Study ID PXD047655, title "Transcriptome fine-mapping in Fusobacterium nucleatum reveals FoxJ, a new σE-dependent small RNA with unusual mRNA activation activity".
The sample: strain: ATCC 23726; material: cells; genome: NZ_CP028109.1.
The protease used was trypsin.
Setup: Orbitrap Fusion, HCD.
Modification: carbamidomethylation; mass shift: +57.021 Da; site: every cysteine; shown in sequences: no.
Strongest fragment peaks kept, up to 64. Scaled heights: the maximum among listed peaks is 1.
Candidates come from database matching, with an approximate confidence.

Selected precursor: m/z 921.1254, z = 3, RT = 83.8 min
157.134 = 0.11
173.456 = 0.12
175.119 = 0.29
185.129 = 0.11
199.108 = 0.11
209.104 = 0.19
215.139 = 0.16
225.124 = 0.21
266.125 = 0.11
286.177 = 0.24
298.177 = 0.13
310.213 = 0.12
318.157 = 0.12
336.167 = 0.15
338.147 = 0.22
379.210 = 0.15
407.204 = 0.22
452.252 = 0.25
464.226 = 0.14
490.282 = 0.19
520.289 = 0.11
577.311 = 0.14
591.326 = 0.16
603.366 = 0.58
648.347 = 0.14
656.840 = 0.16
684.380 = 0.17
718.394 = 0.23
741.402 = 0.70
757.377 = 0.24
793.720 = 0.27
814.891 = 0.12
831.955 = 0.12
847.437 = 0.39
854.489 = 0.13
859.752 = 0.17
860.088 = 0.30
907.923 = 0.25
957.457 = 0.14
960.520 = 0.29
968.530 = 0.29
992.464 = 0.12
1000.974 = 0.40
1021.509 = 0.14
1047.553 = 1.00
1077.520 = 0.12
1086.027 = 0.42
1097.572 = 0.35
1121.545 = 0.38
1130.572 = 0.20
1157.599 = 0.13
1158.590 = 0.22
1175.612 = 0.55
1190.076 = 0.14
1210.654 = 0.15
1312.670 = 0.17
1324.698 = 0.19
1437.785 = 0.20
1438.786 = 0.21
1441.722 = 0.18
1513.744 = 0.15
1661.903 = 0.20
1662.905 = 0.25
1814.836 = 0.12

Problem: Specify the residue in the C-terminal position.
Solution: Residue: arginine (R).

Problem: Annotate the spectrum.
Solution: y1 = 175.12 | y4 = 490.28 | y5 = 603.37 | y6 = 718.39 | y7 = 847.44 | y8 = 960.52 | y9 = 1047.55 | y10 = 1175.61 | y11 = 1312.67 | y11^2 = 656.84 | y14 = 1513.74 | y14^2 = 757.38 | y15^2 = 814.89 | y17 = 1814.84 | y17^2 = 907.92 | y18^2 = 957.46 | y19^2 = 1000.97 | y21^2 = 1086.03 | y22^2 = 1121.55 | y23^2 = 1190.08 | y25^3 = 859.75 | b2 = 185.13 | b5 = 520.29 | b6 = 591.33 | b7 = 648.35 | y10-H2O = 1157.60 | y10-NH3 = 1158.59 | y19-NH3^2 = 992.46 | y21-NH3^2 = 1077.52 | a2 = 157.13 | internal-PT = 199.11 | internal-HA = 209.10 | internal-HQ = 266.13 | internal-PTH-H2O = 318.16 | internal-PTH = 336.17 | internal-HAGI = 379.21 | internal-APTH = 407.20 | internal-PTHAG = 464.23 | internal-PTHAGI = 577.31 | y25^3+i = 860.09

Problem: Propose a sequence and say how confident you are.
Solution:
1) IAPTHAGISVGEDGGSHQSIEDIALMR, very high, 99%